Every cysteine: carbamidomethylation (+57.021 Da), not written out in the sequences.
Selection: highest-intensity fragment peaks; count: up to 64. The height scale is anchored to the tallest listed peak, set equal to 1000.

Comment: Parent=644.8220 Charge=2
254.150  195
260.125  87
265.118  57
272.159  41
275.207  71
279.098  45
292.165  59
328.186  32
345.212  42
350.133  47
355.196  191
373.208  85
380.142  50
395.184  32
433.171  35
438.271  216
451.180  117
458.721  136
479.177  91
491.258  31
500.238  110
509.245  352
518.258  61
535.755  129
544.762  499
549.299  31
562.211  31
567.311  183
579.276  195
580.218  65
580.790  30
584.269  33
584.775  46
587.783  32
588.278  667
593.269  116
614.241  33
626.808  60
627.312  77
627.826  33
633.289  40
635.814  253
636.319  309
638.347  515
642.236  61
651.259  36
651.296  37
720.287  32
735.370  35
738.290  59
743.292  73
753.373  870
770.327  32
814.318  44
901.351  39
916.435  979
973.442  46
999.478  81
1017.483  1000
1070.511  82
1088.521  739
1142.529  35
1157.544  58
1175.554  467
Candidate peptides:
1) LSATYDFEKSK, probability 35%
2) LSATYFDEKSK, probability 35%
Neutral mass: 1287.629 Da
Ions assigned, assuming the first: 254.150 -> b3-H2O | 260.125 -> internal SAT | 265.118 -> internal TY | 272.159 -> b3 | 279.098 -> internal YD | 345.212 -> y3-NH3 | 355.196 -> b4-H2O | 373.208 -> b4 | 380.142 -> internal TYD | 451.180 -> internal ATYD | 458.721 -> y7^2 | 500.238 -> y8-H2O^2 | 509.245 -> y8^2 | 518.258 -> b5-H2O | 535.755 -> y9-H2O^2 | 544.762 -> y9^2 | 579.276 -> y10-H2O^2 | 588.278 -> y10^2 | 633.289 -> b6-H2O | 635.814 -> parent-H2O^2 | 636.319 -> parent-H2O^2 iso1 | 638.347 -> y5 | 651.296 -> b6 | 735.370 -> y6-H2O | 753.373 -> y6 | 916.435 -> y7 | 999.478 -> y8-H2O | 1017.483 -> y8 | 1070.511 -> y9-H2O | 1088.521 -> y9 | 1142.529 -> b10 | 1157.544 -> y10-H2O | 1175.554 -> y10

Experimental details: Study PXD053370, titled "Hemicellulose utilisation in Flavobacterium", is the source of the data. Source species: Flavobacterium sp. F52. Sample conditions: material: whole cells; medium: minimal A medium with glucose. enzyme=trypsin. Measured on Orbitrap Fusion.